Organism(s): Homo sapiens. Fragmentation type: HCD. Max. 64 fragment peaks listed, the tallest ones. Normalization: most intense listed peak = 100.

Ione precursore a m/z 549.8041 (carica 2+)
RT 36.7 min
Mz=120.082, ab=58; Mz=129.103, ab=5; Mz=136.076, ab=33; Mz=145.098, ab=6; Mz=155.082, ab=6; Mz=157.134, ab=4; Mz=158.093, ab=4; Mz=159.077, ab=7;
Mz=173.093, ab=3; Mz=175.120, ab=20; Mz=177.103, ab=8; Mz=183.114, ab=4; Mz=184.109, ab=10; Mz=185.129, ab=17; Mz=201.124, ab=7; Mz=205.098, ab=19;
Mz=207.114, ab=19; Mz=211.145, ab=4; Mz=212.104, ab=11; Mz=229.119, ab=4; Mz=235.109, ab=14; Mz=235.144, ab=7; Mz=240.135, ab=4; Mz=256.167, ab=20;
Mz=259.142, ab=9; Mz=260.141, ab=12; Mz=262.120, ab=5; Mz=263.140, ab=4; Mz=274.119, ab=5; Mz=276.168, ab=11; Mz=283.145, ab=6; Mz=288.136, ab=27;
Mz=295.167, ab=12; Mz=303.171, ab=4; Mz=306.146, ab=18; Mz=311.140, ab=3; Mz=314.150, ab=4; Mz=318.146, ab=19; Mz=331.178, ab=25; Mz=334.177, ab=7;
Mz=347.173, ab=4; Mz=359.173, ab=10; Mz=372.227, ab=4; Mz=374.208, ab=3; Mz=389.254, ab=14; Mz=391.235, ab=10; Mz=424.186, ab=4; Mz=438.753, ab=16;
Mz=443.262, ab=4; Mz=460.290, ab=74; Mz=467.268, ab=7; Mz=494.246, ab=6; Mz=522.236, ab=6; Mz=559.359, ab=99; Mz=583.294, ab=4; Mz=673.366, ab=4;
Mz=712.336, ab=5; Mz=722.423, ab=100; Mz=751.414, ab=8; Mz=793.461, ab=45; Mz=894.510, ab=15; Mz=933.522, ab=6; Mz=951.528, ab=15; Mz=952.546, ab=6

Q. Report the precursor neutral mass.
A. Mass (neutral) 1097.594 Da, computed as (m/z − 1.00728) × 2.

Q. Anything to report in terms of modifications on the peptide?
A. Negative.

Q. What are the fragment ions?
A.
120.08  imm F
136.08  imm Y
145.10  int. TA-CO
155.08  int. TA-H2O
157.13  int. AL-CO
158.09  y1-NH3
159.08  int. GT
173.09  int. TA
175.12  y1
177.10  a2
185.13  int. AL
205.10  b2
207.11  int. AY-CO
235.11  int. AY
235.14  int. YV-CO
259.14  y2-NH3
263.14  int. YV
276.17  y2
288.14  b3-H2O
306.15  b3
334.18  int. AYV
359.17  b4-H2O
372.23  y3-NH3
389.25  y3
438.75  y8-H2O 2+
443.26  y4-NH3
460.29  y4
467.27  y9-H2O 2+
522.24  b5-H2O
559.36  y5
722.42  y6
793.46  y7
894.51  y8
933.52  y9-H2O
951.53  y9

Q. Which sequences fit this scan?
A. FGTAYVALTR - high, 99%